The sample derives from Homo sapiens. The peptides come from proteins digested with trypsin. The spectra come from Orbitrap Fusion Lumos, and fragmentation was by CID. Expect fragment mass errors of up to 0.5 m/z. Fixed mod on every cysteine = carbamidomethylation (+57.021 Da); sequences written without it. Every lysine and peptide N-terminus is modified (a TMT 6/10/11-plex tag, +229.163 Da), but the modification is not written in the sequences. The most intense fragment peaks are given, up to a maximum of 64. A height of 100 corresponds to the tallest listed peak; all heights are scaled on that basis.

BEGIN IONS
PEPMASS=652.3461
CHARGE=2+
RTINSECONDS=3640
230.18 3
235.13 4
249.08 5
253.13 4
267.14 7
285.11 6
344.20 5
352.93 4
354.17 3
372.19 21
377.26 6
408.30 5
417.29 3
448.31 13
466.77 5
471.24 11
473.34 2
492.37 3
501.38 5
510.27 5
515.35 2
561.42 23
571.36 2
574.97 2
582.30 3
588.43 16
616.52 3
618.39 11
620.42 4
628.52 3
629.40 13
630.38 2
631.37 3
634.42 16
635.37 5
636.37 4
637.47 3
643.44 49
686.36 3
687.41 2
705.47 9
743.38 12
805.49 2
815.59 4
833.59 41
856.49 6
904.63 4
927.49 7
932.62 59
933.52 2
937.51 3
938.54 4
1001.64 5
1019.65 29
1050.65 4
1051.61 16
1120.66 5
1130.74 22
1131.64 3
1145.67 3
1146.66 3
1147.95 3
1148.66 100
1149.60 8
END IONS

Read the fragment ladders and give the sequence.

Given a precursor m/z of 652.3461 and a charge of 2+, the neutral mass equals 1302.678 Da.

y series (read from the C-terminus; start 19.018, water plus a proton):
y2 285.11: +266.09 = possibly E + H
y3 372.19: +87.08 = S
y4 471.24: +99.05 = V
y6 686.36: +215.12 = possibly N + T, or Q + S
y7 743.38: +57.02 = G
y8 856.49: +113.11 = L/I
y9 927.49: +71.00 = A
Remaining mass between the last y ion and MH+: 376.19 = F with the terminal +229.16

b series, N-terminal residue first, counted from a proton (1.007):
b1 377.26: +376.25 = F with the terminal +229.16
b2 448.31: +71.05 = A
b3 561.42: +113.11 = L/I
b4 618.39: +56.97 = G
b5 705.47: +87.08 = S
b6 833.59: +128.12 = Q
b7 932.62: +99.03 = V
b8 1019.65: +87.03 = S
b9 1148.66: +129.01 = E
Going from the last b ion to the whole peptide (MH+ minus water): 137.01 = H

The matched sequence, FAIGSQVSEH, has a theoretical mass of 1302.677 Da. Note that the steps do not separate L from I.

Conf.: 0.99
Matched peaks: y2-H2O 267.14 | y2 285.11 | y3 372.19 | b1 377.26 | b2 448.31 | y4 471.24 | b3 561.42 | y5-NH3 582.30 | b4 618.39 | parent-H2O++ 643.44 | y6 686.36 | b5 705.47 | y7 743.38 | a6 805.49 | b6-H2O 815.59 | b6 833.59 | y8 856.49 | a7 904.63 | y9 927.49 | b7 932.62 | b7 iso1 933.52 | b8-H2O 1001.64 | b8 1019.65 | a9 1120.66 | b9-H2O 1130.74 | b9 1148.66 | b9 iso1 1149.60